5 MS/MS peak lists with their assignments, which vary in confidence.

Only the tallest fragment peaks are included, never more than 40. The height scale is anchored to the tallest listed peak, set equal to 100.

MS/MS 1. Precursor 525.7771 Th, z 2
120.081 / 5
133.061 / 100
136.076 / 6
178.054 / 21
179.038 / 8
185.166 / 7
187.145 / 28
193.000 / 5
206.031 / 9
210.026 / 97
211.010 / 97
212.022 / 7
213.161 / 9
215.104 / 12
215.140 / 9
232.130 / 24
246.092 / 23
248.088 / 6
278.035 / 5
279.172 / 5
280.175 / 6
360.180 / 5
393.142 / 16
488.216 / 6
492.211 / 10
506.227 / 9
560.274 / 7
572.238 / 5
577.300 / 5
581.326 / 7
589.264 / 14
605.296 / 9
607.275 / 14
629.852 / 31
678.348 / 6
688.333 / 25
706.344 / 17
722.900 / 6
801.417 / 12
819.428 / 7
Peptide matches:
  TLGGYDVLVN (prob. 0.99)
Chemical formula: C47H75N11O16
Precursor mass error: +0.3 ppm
What each peak is:
133.06  y_1
187.15  a_2
688.33  b_7-H2O
232.13  y_2
706.34  b_7
393.14  GGYD internal
607.28  b_6
589.26  b_6-H2O
801.42  b_8-H2O
215.10  y_2-NH3
215.14  b_2
819.43  b_8
136.08  Imm-Y
678.35  a_7

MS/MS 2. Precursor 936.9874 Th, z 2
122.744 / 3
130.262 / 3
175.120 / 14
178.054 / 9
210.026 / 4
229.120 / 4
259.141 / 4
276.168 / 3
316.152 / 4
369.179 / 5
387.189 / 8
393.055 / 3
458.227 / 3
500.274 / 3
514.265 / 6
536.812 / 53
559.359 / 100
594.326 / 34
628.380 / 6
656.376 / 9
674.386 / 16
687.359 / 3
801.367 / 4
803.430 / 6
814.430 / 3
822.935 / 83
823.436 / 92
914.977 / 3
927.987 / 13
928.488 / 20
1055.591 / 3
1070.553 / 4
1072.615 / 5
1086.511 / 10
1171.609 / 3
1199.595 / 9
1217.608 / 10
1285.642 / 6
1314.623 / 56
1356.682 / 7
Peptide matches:
  IDSALADDLREN[+0.9840]GLLTR (prob. 0.99)
Chemical formula: C78H133N23O30
Precursor mass error: +0.7 ppm
What each peak is:
559.36  y_5
823.44  y_15^2 13C
822.94  y_15^2
1314.62  b_12
536.81  y_9^2
594.33  y_10^2
928.49  parent-H2O^2 13C
674.39  y_6
175.12  y_1
927.99  parent-H2O^2
656.38  y_6-H2O
1199.60  b_11
387.19  b_4
1356.68  y_12-NH3
514.27  DLRE internal
1285.64  y_11-NH3
803.43  y_7
369.18  b_4-H2O
1072.62  y_9
801.37  b_8
259.14  y_2-NH3
229.12  b_2
316.15  b_3
1070.55  b_10
1171.61  a_11
1055.59  y_9-NH3
814.43  y_15-NH3^2
276.17  y_2
500.27  b_5
687.36  y_12^2

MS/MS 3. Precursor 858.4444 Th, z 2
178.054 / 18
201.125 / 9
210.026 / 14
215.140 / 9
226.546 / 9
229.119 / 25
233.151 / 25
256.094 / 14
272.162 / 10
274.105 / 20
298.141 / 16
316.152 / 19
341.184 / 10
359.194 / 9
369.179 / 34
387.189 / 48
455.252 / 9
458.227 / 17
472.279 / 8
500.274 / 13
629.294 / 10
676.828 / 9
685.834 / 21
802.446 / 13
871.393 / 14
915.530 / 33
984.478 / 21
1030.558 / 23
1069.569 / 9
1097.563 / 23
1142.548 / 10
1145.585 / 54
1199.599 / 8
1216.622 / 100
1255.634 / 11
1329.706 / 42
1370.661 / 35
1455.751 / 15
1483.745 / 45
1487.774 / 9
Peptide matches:
  IDSALADDLRENGLLT (prob. 0.99)
Chemical formula: C72H122N20O28
Precursor mass error: +0.3 ppm
What each peak is:
1216.62  y_11
1145.59  y_10
387.19  b_4
1483.75  b_14
1329.71  y_12
1370.66  b_13
369.18  b_4-H2O
915.53  y_8
229.12  b_2
233.15  y_2
1030.56  y_9
685.83  b_13^2
274.11  DSA internal
316.15  b_3
298.14  b_3-H2O
1455.75  a_14
256.09  DSA-H2O internal
802.45  y_7
500.27  b_5
272.16  SAL internal
676.83  b_13-H2O^2
215.14  y_2-H2O
359.19  a_4
201.13  a_2
1487.77  y_14
472.28  a_5
1199.60  b_11

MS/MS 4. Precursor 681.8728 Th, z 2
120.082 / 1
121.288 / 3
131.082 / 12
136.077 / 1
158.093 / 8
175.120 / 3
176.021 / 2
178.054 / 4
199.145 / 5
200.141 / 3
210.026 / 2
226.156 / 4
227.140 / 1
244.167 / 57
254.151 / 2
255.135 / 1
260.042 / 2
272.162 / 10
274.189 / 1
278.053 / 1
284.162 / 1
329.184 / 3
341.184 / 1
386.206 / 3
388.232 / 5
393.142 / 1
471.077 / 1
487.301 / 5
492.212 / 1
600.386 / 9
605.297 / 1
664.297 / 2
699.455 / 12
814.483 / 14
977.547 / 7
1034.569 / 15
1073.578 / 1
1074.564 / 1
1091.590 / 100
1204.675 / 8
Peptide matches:
  [+57.0215]-TLGGYDVLVNVR (prob. 0.70)
What each peak is:
1091.59  y_10
244.17  a_2
1034.57  y_9
814.48  y_7
131.08  a_1
699.46  y_6
272.16  b_2
600.39  y_5
158.09  y_1-NH3
1204.68  y_11
977.55  y_8
487.30  y_4
388.23  y_3
329.18  b_3
386.21  b_4
175.12  y_1
664.30  b_6
254.15  b_2-H2O
1073.58  y_10-H2O
1074.56  y_10-NH3
393.14  GGYD internal
274.19  y_2
136.08  Imm-Y

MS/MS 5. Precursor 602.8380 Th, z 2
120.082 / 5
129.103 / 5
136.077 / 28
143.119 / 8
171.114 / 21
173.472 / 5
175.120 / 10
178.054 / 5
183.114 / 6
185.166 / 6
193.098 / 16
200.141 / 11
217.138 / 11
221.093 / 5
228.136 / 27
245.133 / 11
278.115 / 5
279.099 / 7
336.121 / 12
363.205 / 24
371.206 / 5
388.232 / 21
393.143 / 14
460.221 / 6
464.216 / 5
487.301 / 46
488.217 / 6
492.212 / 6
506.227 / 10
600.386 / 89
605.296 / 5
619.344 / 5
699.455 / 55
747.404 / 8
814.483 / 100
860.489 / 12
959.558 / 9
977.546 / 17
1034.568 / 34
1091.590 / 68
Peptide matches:
  LGGYDVLVNVR (prob. 0.99)
Chemical formula: C54H89N15O16
Precursor mass error: +0.2 ppm
What each peak is:
814.48  y_7
600.39  y_5
1091.59  y_10
699.46  y_6
487.30  y_4
1034.57  y_9
136.08  Imm-Y
228.14  b_3
171.11  b_2
388.23  y_3
977.55  y_8
193.10  GY-CO internal
393.14  GGYD internal
336.12  GYD internal
200.14  a_3
175.12  y_1
506.23  b_5
143.12  a_2
279.10  YD internal
488.22  b_5-H2O
221.09  GY internal
371.21  y_3-NH3
278.12  GGY internal
605.30  b_6

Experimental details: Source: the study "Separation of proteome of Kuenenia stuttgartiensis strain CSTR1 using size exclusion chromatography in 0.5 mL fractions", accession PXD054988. Organism of origin: Candidatus Kuenenia stuttgartensis. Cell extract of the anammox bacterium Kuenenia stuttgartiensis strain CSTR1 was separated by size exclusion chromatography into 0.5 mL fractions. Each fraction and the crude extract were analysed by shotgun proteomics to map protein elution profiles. French press lysis, SEC (Superdex 200, 100 mM ammonium bicarbonate), GAPDH internal standard, DTT/IAA, trypsin digestion, C18 desalting, nano-LC-MS/MS on Orbitrap Fusion, 60 min gradient. Enzymatic digestion was performed using trypsin. Setup: Orbitrap Fusion, HCD.